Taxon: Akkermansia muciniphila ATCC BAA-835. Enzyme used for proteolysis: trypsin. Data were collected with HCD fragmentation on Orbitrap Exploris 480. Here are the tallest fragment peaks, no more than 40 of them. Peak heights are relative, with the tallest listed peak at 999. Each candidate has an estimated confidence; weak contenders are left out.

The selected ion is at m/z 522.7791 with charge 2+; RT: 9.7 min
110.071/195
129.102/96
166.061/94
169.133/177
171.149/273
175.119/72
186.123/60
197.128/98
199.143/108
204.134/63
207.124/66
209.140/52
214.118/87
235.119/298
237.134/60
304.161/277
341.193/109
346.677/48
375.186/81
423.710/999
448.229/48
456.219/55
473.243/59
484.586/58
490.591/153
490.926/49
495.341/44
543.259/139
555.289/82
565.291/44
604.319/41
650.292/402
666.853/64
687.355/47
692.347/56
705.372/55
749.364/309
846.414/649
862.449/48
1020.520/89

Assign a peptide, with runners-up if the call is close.
VVPVKCDER
Assignment confidence: secure
Other possibilities: -

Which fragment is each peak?
175.119 = y1, 304.161 = y2, 650.292 = y5, 749.364 = y6, 375.186 = y6^2, 846.414 = y7, 423.710 = y7^2, 473.243 = y8^2, 199.143 = b2, 171.149 = a2, 169.133 = int. VP-28, 197.128 = int. VP, 543.259 = int. PVKCD

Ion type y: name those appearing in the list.
y1, y2, y5, y6, y7 and y8.

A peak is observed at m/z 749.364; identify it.
The peak at m/z 749.364 belongs to y6, i.e. the last 6 residues (VKCDER), charge 1+.

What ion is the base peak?
m/z 423.710 is identified as y7^2, representing the last 7 residues (PVKCDER), charge 2+.